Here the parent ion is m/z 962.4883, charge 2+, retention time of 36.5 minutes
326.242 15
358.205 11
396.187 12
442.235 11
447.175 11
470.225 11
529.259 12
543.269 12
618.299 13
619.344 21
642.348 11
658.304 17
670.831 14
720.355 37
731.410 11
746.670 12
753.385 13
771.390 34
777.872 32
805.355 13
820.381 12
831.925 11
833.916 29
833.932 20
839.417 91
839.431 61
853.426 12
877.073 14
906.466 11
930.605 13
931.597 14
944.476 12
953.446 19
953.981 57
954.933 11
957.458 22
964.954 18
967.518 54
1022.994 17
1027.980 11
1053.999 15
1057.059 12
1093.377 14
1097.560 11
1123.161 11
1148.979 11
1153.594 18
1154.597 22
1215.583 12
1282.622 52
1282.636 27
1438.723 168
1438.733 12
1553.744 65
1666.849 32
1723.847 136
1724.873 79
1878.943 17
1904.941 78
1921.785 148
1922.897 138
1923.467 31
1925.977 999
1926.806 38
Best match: SIGLN[Deamidated]GVEGEKGYTTLER (98%)
Mods: deamidation on N5 | Chemical formula: C82H134N22O31 | Monoisotopic mass: 1922.9585 Da | Error: +1.8 ppm | Bond coverage: 10 of 17 | Order not fixed by the main ion series: S1-I2, G9-E10, G12-Y13, T14-R18
Interpreted peaks: 619.344 y5, 839.431 y7, 967.518 y8, 1153.594 y10, 1282.622 y11, 1438.723 y13, 1553.744 y14, 1666.849 y15, 833.916 y15^2, 1723.847 y16, 543.269 b6, 642.348 b7, 771.390 b8, 957.458 b10, 853.426 y16-H2O^2, 753.385 b8-H2O, 953.981 prec-NH3^2, 1154.597 y10+i

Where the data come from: Sample organism: Chryseobacterium nematophagum. Conditions of this sample: material: culture supernatant (secreted proteins); time: overnight culture; extract: TCA precipitation. Proteins were proteolysed with trypsin. Measurements were performed with timsTOF HT as the instrument.